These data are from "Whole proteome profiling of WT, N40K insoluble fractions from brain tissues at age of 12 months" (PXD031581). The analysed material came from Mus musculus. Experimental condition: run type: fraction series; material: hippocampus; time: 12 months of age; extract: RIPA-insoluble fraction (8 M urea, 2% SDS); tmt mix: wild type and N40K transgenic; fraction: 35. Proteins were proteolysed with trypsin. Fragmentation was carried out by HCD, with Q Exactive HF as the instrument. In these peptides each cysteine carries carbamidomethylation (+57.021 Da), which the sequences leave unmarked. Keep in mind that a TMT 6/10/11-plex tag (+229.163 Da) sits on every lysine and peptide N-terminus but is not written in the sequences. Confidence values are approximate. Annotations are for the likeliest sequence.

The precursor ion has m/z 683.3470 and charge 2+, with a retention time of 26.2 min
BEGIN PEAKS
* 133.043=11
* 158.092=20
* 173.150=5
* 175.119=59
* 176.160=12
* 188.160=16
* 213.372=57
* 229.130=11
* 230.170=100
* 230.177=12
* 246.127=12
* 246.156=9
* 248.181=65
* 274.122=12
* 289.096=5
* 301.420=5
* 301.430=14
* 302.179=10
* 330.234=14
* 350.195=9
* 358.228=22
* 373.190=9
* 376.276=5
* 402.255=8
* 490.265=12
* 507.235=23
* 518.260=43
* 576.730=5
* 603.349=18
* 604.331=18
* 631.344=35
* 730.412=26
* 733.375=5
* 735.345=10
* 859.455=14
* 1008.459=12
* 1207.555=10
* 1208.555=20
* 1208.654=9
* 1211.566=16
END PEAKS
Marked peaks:
| m/z | ion |
|---|---|
| 175.12 | y1 +R |
| 246.16 | y2 +A |
| 507.24 | y4 +CT |
| 735.35 | y6 +VE |
| 1008.46 | y8 +CI |
| 358.23 | b1 +Q |
| 518.26 | b2 +C |
| 631.34 | b3 +I |
| 730.41 | b4 +V |
| 859.46 | b5 +E |
| 158.09 | y1-17 |
| 229.13 | y2-17 |
| 330.23 | a1 |
| 490.27 | a2 |
| 603.35 | a3 |
| 246.13 | int(CI-28) |
| 274.12 | int(CI) |
| 373.19 | int(CIV) |
| 133.04 | immonium C(cam) |
| 230.17 | tag ion |
Rank 1: QCIVECTAR, 99%
Modified residues: only the fixed ones | Chemical formula: C52[13C]4H97N16[15N]O18S2 | Intensity explained: 60% | Cleavages seen: 7 of 8 | Taxon: Mus musculus | Neutral mass: 1364.679 Da | Residues whose order the peaks leave open: C6-T7